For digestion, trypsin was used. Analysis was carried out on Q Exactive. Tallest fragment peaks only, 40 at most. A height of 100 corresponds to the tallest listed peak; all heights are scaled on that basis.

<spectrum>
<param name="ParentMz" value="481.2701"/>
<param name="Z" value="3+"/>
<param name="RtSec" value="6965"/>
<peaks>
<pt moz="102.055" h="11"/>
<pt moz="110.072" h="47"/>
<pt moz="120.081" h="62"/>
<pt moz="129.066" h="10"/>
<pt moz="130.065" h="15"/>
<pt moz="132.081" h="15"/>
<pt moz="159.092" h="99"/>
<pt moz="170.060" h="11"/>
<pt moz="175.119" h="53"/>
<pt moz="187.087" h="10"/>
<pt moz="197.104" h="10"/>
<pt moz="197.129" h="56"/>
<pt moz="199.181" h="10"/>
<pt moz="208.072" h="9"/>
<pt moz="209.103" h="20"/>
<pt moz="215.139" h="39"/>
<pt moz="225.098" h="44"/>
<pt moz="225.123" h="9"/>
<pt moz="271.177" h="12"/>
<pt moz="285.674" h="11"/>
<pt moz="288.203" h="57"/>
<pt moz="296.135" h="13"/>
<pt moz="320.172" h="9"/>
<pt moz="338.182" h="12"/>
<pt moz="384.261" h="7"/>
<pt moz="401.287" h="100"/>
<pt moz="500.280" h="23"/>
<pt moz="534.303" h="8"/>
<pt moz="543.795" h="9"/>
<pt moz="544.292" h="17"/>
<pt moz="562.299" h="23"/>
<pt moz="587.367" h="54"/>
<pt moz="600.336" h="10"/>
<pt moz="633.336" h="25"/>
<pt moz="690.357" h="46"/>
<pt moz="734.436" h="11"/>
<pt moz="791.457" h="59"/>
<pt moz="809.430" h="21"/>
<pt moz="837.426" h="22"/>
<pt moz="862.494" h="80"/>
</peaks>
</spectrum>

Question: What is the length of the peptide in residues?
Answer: Number of residues: 12.

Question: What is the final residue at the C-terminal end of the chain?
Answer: It is arginine (R).

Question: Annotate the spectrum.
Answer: 175.119: y1; 288.203: y2; 401.287: y3; 587.367: y4; 734.436: y5; 791.457: y6; 862.494: y7; 500.280: y8++; 543.795: y9++; 600.336: y10++; 271.177: y2-NH3; 384.261: y3-NH3; 285.674: y4-NH3++; 225.123: b2-H2O; 562.299: b5-H2O; 633.336: b6-H2O; 690.357: b7-H2O; 837.426: b8-H2O; 102.055: a1; 215.139: a2; 129.066: int AG; 197.104: int SH-CO; 209.103: int HA; 225.098: int SH; 296.135: int SHA; 320.172: int LSH-H2O; 338.182: int LSH; 110.072: H immonium; 120.081: F immonium; 159.092: W immonium

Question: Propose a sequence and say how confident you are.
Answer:
#1 ELLSHAGFWLLR | near certain, 99%

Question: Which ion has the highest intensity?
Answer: What appears at m/z 401.287 is y3, namely the last 3 residues (LLR), charge 1+.

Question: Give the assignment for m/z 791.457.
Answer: mz=791.457; ion=y6; description=the last 6 residues (GFWLLR), charge 1+

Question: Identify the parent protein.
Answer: UDP-glucuronosyltransferase (LOC127365858, A0A8C4HYC9), residues 245 to 256.

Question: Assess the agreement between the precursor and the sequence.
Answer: The deviation from the calculated m/z of 481.2699 is +0.5 ppm.